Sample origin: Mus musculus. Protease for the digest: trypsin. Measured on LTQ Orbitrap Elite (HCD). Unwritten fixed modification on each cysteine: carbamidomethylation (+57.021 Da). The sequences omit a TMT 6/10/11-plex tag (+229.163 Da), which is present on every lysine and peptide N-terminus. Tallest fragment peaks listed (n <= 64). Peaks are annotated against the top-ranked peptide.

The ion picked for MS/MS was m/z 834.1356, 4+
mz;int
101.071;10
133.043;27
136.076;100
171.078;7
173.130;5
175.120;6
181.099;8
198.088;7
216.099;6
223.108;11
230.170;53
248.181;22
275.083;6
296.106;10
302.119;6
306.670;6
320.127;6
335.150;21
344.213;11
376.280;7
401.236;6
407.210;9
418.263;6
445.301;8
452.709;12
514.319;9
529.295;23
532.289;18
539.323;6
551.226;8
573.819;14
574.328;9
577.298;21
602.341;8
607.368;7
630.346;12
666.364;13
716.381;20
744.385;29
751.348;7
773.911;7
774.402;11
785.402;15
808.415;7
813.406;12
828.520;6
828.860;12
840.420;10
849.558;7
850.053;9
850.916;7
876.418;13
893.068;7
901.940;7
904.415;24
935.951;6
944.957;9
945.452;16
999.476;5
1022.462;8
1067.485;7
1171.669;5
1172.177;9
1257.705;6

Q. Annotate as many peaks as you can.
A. 101.071 Imm-Q; 133.043 Imm-C(cam); 136.076 Imm-Y; 230.170 tag ion; 302.119 internal STM-H2O; 320.127 internal STM; 344.213 b1; 376.280 y1; 401.236 b2; 445.301 y2-H2O; 529.295 b3; 577.298 y8^2; 607.368 y4; 630.346 b4; 744.385 b5; 785.402 y12^2; 850.916 y13^2; 876.418 a6; 904.415 b6; 935.951 y15-H2O^2; 944.957 y15^2; 945.452 y15^2 M+1; 1067.485 b7

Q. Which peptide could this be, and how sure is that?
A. NGQTNCYQSYSTMSITDCRETGSSK (confident)

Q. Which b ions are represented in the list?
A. b1, b2, b3, b4, b5, b6 and b7.

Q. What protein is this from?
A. Ribonuclease pancreatic (RNASE1, P61823, Bos taurus), residues 93 to 117.